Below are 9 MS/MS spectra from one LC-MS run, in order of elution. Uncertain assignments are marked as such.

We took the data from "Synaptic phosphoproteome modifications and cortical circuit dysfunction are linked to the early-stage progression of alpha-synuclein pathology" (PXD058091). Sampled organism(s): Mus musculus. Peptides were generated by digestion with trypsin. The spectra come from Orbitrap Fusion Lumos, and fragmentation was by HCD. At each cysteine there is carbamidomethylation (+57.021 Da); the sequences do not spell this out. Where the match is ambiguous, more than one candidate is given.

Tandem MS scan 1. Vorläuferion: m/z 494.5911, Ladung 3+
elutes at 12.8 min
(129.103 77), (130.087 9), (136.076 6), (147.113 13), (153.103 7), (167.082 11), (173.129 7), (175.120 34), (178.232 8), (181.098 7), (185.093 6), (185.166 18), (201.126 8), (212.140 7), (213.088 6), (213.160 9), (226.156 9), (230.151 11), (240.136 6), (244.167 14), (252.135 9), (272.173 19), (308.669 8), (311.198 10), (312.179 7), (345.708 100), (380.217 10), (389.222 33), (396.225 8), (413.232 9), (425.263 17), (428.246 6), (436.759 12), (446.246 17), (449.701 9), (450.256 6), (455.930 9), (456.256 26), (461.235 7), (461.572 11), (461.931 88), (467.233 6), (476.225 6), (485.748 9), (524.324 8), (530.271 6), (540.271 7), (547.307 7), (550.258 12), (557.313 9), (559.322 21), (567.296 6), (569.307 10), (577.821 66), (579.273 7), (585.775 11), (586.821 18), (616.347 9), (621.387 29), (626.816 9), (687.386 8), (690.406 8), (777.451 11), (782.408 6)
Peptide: TKS(ph)RIEQGIVDR
Probability correct: 0.70
Next best: other - 0.30
Peak assignments:
| m/z | ion |
|---|---|
| 175.120 | y1 |
| 212.140 | b2-H2O |
| 230.151 | b2 |
| 413.232 | b7-H3PO4²⁺ |
| 456.256 | y8-H2O²⁺ |
| 461.931 | prec-H3PO4³⁺ |
| 559.322 | y5 |
| 577.821 | y10-H3PO4²⁺ |
| 687.386 | y6 |

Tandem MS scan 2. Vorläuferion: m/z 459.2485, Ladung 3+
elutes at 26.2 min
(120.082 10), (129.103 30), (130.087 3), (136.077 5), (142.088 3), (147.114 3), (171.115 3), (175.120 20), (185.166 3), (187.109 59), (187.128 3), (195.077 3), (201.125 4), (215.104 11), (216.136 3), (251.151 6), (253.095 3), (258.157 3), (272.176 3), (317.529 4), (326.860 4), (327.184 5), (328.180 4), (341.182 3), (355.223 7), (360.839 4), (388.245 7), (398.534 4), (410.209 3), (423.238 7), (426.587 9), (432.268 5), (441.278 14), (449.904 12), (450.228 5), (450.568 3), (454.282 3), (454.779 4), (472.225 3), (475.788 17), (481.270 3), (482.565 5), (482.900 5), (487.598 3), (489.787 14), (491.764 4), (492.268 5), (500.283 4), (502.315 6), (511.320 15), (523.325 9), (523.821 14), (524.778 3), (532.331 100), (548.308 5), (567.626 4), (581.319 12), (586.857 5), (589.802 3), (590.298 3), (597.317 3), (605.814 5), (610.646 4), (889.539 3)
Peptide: DVLS(ph)PLRPSRR
Probability correct: 0.75
Next best: other - 0.25
Peak assignments:
| m/z | ion |
|---|---|
| 175.120 | y1 |
| 187.109 | a2 |
| 215.104 | b2 |
| 258.157 | y4²⁺ |
| 426.587 | prec-H3PO4³⁺ |
| 441.278 | y7²⁺ |
| 454.282 | LRPS internal |
| 475.788 | y8-H3PO4²⁺ |
| 524.778 | y8²⁺ |
| 532.331 | y9-H3PO4²⁺ |
| 581.319 | y9²⁺ |

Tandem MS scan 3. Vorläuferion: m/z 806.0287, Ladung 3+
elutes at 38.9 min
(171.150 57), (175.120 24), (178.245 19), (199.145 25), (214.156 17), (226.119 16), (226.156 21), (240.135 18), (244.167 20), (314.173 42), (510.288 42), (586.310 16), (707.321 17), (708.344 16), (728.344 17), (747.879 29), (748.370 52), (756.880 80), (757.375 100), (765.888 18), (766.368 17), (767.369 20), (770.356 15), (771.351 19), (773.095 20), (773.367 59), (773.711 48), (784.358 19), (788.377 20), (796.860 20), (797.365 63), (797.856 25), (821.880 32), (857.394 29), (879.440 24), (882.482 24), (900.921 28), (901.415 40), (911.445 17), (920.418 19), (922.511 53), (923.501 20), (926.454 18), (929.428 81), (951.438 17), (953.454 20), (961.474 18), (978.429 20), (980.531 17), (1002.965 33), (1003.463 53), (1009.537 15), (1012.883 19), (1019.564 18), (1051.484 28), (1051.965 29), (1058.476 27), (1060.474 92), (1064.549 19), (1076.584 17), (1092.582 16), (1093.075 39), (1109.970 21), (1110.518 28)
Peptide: VVDFGSATYDDEHHS(ph)TLVSTR
Probability correct: 0.60
Next best: VVDFGSATYDDEHHST(ph)LVSTR - 0.15; VVDFGSATYDDEHHSTLVS(ph)TR - 0.05; other - 0.20
The fragments leave the site open.
Peak assignments, assuming the first:
| m/z | ion |
|---|---|
| 171.150 | a2 |
| 175.120 | y1 |
| 199.145 | b2 |
| 314.173 | b3 |
| 771.351 | y13-H3PO4²⁺ |
| 773.367 | prec-H3PO4³⁺ |
| 821.880 | y14-H3PO4²⁺ |
| 857.394 | y15-H3PO4²⁺ |
| 882.482 | y8-H3PO4 |
| 900.921 | y16-H3PO4²⁺ |
| 901.415 | y16-H3PO4²⁺ 13C |
| 929.428 | y17-H3PO4²⁺ |
| 1002.965 | y18-H3PO4²⁺ |
| 1003.463 | y18-H3PO4²⁺ 13C |
| 1060.474 | y19-H3PO4²⁺ |

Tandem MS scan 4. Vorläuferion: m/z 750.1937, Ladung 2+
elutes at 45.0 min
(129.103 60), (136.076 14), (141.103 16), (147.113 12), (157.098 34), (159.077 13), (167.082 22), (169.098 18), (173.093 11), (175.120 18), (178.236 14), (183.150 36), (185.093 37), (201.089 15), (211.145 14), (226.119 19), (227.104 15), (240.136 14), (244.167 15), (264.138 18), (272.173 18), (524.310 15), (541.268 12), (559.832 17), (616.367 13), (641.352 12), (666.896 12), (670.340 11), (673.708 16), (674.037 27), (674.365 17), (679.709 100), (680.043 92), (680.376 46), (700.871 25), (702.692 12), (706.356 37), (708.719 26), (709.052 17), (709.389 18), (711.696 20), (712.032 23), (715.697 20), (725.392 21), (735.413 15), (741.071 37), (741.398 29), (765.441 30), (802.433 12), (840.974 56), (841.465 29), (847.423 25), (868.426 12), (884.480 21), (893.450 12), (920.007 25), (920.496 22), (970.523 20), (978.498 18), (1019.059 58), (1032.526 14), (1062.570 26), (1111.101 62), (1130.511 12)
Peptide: none found

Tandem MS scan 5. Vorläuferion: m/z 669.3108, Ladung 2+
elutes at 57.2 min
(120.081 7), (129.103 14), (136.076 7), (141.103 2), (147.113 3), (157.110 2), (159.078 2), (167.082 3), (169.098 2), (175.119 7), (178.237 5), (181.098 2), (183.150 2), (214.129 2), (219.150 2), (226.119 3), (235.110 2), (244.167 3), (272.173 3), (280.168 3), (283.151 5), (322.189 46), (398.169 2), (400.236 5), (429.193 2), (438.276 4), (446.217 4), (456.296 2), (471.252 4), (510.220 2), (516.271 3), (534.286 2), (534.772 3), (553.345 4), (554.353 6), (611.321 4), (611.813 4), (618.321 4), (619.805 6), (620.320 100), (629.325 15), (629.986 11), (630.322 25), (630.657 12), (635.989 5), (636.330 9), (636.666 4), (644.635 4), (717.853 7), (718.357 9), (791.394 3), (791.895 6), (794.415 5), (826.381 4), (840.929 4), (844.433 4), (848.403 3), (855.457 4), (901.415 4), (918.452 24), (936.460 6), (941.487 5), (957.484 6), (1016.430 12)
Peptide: RGS(ph)YPFIDFR
Probability correct: 0.70
Next best: other - 0.30
Peak assignments:
| m/z | ion |
|---|---|
| 120.081 | Imm-F |
| 136.076 | Imm-Y |
| 157.110 | y1-H2O |
| 175.119 | y1 |
| 214.129 | b2 |
| 283.151 | b3-H3PO4 |
| 322.189 | y2 |
| 446.217 | b4-H3PO4 |
| 620.320 | prec-H3PO4²⁺ |
| 794.415 | y6 |
| 918.452 | b8-H3PO4 |
| 957.484 | y7 |
| 1016.430 | b8 |

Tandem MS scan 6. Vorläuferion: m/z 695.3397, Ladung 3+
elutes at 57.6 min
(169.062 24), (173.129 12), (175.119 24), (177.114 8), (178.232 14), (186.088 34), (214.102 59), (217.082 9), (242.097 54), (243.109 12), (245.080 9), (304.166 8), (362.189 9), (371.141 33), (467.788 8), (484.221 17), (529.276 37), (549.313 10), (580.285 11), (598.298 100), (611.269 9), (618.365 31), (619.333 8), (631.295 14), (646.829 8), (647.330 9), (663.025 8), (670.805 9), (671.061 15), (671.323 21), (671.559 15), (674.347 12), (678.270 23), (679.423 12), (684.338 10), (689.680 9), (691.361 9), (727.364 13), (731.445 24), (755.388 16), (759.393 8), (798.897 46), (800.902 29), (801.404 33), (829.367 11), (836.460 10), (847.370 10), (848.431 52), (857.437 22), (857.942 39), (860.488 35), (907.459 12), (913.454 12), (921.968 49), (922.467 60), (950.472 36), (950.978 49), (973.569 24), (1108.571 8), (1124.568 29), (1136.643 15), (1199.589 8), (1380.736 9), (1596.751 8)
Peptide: (ac)-MAAAPFLKHWRT(ph)TFER
Probability correct: 0.15
Next best: (ac)-MAAAPFLKHWRTT(ph)FER - 0.15; other - 0.70
The fragments leave the site open.
Peak assignments, assuming the first:
| m/z | ion |
|---|---|
| 175.119 | y1 |
| 304.166 | y2 |
| 484.221 | b5 |
| 598.298 | b10²⁺ |
| 631.295 | b6 |
| 670.805 | y9²⁺ |
| 727.364 | y10²⁺ |
| 800.902 | y11²⁺ |
| 801.404 | y11²⁺ 13C |
Likely interfering peptide: GQGFVSEDEYLEISDIKR (3+), giving b2 186.088, b3 243.109, y6 731.445, y7 860.488, y8 973.569, y9 1136.643

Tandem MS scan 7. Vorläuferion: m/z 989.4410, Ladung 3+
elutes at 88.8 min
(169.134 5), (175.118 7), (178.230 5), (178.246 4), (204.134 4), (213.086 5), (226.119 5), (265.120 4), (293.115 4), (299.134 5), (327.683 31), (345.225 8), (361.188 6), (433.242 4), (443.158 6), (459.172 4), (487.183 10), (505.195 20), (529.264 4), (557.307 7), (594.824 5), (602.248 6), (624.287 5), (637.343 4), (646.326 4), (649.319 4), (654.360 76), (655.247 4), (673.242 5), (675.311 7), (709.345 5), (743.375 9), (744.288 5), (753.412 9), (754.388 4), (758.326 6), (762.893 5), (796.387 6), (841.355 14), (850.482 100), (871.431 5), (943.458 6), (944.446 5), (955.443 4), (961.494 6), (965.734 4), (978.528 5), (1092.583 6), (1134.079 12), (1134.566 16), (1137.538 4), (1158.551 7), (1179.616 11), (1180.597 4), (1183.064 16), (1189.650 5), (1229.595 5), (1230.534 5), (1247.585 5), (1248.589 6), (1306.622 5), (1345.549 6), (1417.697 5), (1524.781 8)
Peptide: no reliable match

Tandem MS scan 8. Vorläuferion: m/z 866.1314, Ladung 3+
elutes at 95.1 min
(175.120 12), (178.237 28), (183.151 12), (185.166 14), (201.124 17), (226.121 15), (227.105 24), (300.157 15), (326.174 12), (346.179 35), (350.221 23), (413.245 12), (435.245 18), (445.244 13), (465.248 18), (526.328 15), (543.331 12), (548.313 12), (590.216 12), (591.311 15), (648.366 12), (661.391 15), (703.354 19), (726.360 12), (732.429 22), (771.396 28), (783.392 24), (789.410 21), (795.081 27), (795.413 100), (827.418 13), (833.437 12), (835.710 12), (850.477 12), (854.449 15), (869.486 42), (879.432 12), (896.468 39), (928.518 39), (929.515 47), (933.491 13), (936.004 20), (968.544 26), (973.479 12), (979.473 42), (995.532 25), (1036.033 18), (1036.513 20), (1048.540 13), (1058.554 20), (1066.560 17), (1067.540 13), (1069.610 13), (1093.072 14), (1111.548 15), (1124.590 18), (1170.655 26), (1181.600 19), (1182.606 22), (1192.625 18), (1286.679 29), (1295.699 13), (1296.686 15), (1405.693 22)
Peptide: VIHDNFGIVEGLMTTVHAITATQK with an M+1 precursor
Probability correct: 0.90
Peak assignments:
| m/z | ion |
|---|---|
| 185.166 | a2 |
| 300.157 | EGL internal |
| 346.179 | LMT internal |
| 350.221 | b3 |
| 435.245 | y8²⁺ |
| 465.248 | b4 |
| 548.313 | y5 |
| 591.311 | b11²⁺ |
| 661.391 | y6 |
| 726.360 | b6 |
| 732.429 | y7 |
| 783.392 | b7 |
| 795.081 | y22³⁺ |
| 795.413 | y22³⁺ 13C |
| 850.477 | y16²⁺ |
| 869.486 | y8 |
| 879.432 | b8-NH3 |
| 896.468 | b8 |
| 968.544 | y9 |
| 995.532 | b9 |
| 1066.560 | b20-NH3²⁺ |
| 1069.610 | y10 |
| 1124.590 | b10 |
| 1170.655 | y11 |
| 1181.600 | b11 |
| 1182.606 | b11 13C |

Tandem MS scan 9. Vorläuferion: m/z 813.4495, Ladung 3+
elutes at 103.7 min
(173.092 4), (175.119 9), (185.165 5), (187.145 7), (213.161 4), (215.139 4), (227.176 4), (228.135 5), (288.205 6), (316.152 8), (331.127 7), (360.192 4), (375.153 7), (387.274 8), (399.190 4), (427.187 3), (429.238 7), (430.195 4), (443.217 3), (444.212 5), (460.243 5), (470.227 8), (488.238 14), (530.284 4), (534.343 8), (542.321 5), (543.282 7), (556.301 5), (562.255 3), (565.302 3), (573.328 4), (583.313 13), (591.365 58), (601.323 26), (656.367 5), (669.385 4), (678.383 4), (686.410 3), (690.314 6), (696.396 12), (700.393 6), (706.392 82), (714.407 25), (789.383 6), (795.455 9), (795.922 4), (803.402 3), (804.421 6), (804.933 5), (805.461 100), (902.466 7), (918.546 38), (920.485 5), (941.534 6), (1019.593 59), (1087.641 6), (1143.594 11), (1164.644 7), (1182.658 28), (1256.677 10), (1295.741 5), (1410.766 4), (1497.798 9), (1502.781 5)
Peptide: unidentified